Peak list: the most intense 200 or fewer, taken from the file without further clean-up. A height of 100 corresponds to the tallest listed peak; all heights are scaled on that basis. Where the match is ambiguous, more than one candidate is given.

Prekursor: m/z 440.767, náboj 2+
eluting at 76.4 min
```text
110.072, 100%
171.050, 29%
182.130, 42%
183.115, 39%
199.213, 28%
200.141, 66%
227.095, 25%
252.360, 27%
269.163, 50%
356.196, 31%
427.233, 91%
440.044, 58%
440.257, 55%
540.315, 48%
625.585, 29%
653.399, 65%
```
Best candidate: QVLIASHL (0.99)
Modified residues: none; Calculated mass: 879.5178 Da; Bond coverage: 5 of 7; Protein match: Acetyl-CoA carboxylase 1 (ACACA, Q13085); Location: 1083-1090; Protein's organism: Homo sapiens; Peptide ends: one end was not made by the enzyme; Order not shown by the fragments: Q1-V2, H7-L8
Interpreted peaks: 110.07 (imm(H)), 200.14 (a2), 269.16 (y2), 356.20 (y3), 427.23 (y4), 540.32 (y5), 653.40 (y6)

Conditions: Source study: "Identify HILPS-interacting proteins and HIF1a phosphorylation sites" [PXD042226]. This sample is of Homo sapiens origin. Experimental condition: material: RNA pull-down eluate; treatment: bait: biotinylated antisense HILPS RNA (control). Proteins were subjected to digestion with trypsin. Fragment spectra were generated by HCD and measured on Q Exactive.